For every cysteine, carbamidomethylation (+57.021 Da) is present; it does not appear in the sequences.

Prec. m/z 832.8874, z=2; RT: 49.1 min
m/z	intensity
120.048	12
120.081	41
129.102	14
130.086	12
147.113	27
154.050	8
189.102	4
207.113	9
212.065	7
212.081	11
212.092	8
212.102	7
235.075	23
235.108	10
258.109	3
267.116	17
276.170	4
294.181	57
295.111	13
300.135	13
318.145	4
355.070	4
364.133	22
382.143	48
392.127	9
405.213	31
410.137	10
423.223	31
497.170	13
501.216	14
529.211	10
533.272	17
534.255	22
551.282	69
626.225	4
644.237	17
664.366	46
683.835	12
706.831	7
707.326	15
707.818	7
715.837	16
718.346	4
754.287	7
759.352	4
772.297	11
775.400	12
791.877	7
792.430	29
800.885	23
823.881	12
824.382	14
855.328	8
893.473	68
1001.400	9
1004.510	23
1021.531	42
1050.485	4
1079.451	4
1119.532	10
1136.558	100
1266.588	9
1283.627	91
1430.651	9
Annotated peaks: imm F at 120.081, y1-H2O at 129.102, y1-NH3 at 130.086, y1 at 147.113, a2 at 207.113, SM[Oxidation] internal at 235.075, b2 at 235.108, QE internal at 258.109, M[Oxidation]F-CO internal at 267.116, y2-H2O at 276.170, y2 at 294.181, M[Oxidation]F internal at 295.111, b3-CH4SO at 318.145, b3-H2O at 364.133, b3 at 382.143, y3-H2O at 405.213, M[Oxidation]FD internal at 410.137, y3 at 423.223, SM[Oxidation]FD internal at 497.170, a4 at 501.216, b4 at 529.211, y4-H2O at 533.272, y4-NH3 at 534.255, y4 at 551.282, b5-H2O at 626.225, b5 at 644.237, y5 at 664.366, y11-CH4SO(2+) at 683.835, y11-H2O(2+) at 706.831, y11-NH3(2+) at 707.326, y11(2+) at 715.837, b6-H2O at 754.287, y12(2+) at 759.352, b6 at 772.297, y6-NH3 at 775.400, y6 at 792.430, parent-CH4SO(2+) at 800.885, parent-H2O(2+) at 823.881, parent-H2O(2+) 13C at 824.382, b7-H2O at 855.328, y7 at 893.473, b8 at 1001.400, y8-NH3 at 1004.510, y8 at 1021.531, b9-CH4SO at 1050.485, y9-NH3 at 1119.532, y9 at 1136.558, y10-NH3 at 1266.588, y10 at 1283.627, y11 at 1430.651
Peptide matches:
1. FSM[Oxidation]FDQTQIQEFK, probability 0.99
Modifications: oxidation on M3 | Precursor mass error: +3.0 ppm | Matched intensity: 91% | Cleavages seen: 12 of 12 | From protein: Myosin regulatory light chain 11 (MYL11, Q96A32) | Position in protein: 19-31 | Species: Homo sapiens

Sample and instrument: Organism: Homo sapiens. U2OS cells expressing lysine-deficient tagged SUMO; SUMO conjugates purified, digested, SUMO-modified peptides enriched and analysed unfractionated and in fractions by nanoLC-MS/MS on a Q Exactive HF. Sample conditions: strain: U2OS; material: cells; method: Q Exactive HF; fraction: F3. Fragmented using HCD.